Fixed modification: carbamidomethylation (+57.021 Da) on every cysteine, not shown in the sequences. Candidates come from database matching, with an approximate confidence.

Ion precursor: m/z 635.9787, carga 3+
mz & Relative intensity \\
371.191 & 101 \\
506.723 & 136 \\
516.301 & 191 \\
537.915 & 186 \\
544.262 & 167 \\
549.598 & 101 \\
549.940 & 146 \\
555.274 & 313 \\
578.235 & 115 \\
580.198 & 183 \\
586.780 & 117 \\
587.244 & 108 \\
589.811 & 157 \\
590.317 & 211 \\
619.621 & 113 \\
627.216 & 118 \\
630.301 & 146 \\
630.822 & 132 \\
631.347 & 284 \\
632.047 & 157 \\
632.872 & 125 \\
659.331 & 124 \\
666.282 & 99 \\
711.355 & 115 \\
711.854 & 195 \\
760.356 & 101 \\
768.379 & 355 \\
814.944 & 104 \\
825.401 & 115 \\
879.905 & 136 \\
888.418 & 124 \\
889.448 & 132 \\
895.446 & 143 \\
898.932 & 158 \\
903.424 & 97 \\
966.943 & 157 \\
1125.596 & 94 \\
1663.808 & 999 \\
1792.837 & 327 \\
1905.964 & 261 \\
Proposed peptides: {"IEQNNEGGFTGKDIEVR": 0.90}
Modifications: none; Formula: C80H128N24O30; Calculated monoisotopic mass: 1904.9228 Da; Precursor mass error: -4.5 ppm; Backbone bonds with an ion: 6 of 16; Source protein: DUF4249 domain-containing protein (SAMN05444388_10681, A0A1M5PXD9); Organism: Flavobacterium johnsoniae; Order not shown by the fragments: N5-E6, G7-K12, D13-R17
Peak annotations: 631.347 y5; 589.811 y11^2; 711.355 y13^2; 768.379 y14^2; 1663.808 y15; 555.274 y15^3; 1792.837 y16; 371.191 b3; 888.418 y16-17^2; 630.301 precursor-17^3; 590.317 y11^2 iso1; 711.854 y13^2 iso1

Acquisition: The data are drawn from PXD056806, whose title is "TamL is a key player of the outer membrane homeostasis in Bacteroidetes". Organism(s): Flavobacterium johnsoniae. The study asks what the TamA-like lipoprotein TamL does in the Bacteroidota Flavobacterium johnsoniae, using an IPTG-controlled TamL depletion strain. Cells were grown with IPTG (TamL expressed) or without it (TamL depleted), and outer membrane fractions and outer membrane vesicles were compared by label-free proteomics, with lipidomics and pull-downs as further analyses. Recorded for this sample: medium: CYE medium. The peptides come from proteins digested with trypsin. The experiment used timsTOF Pro as its mass spectrometer.